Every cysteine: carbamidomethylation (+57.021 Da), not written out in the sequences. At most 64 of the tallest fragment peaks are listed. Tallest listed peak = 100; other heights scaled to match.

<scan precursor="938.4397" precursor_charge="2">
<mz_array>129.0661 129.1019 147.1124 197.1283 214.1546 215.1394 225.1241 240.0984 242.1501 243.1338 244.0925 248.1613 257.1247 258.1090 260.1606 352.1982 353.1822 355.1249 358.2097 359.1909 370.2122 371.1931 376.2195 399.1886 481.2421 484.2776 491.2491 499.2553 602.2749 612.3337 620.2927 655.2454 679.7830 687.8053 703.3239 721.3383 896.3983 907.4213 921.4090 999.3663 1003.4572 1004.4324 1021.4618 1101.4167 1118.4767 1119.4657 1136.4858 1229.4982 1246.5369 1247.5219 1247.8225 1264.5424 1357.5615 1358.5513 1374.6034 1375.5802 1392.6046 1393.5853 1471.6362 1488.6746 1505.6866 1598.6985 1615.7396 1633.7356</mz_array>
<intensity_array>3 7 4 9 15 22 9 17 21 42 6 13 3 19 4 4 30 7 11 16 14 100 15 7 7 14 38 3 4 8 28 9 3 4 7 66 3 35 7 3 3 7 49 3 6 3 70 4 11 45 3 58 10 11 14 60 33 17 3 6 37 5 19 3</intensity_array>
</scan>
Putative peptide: IEQLQQDNWTEDQTK
Conf.: confident
Mods: none
Elemental formula: C79H122N22O31
Calculated mass: 1874.8646 Da
Precursor error: +0.1 ppm
Matched intensity: 89%
Bond coverage: 13 of 14
Protein: Uncharacterized protein LOC113498285 (LOC113498285, A0A7E5W162)
Residues: 63-77
Measured neutral mass: 1874.865 Da
Residues whose order the peaks leave open: I1-E2
Interpreted peaks:
* 129.1019 = y1-H2O
* 147.1124 = y1
* 214.1546 = internal QL-CO
* 215.1394 = a2
* 225.1241 = b2-H2O
* 240.0984 = internal EQ-H2O
* 242.1501 = internal QL
* 243.1338 = b2
* 244.0925 = internal QD
* 248.1613 = y2
* 257.1247 = internal QQ
* 258.1090 = internal EQ
* 353.1822 = b3-H2O
* 358.2097 = y3-H2O
* 359.1909 = y3-NH3
* 370.2122 = internal QLQ
* 371.1931 = b3
* 376.2195 = y3
* 484.2776 = b4
* 491.2491 = y4
* 499.2553 = internal EQLQ
* 602.2749 = y5-H2O
* 612.3337 = b5
* 620.2927 = y5
* 687.8053 = y11-H2O++
* 703.3239 = y6-H2O
* 721.3383 = y6
* 907.4213 = y7
* 1003.4572 = y8-H2O
* 1004.4324 = y8-NH3
* 1021.4618 = y8
* 1118.4767 = y9-H2O
* 1119.4657 = y9-NH3
* 1136.4858 = y9
* 1246.5369 = y10-H2O
* 1247.5219 = y10-NH3
* 1264.5424 = y10
* 1374.6034 = y11-H2O
* 1375.5802 = y11-NH3
* 1392.6046 = y11
* 1488.6746 = y12-NH3
* 1505.6866 = y12
* 1615.7396 = y13-H2O
* 1633.7356 = y13

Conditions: Species in the dataset: Spodoptera frugiperda and Trichoplusia ni. Sample conditions: strain: High Five; material: cells; extract: tryptic peptides, high pH reversed-phase prefractionated; method: MaxQuant Andromeda peak list, HCD FTMS. Digest: trypsin. Where isotope peaks gave a fragment's charge, it was converted to its singly charged m/z.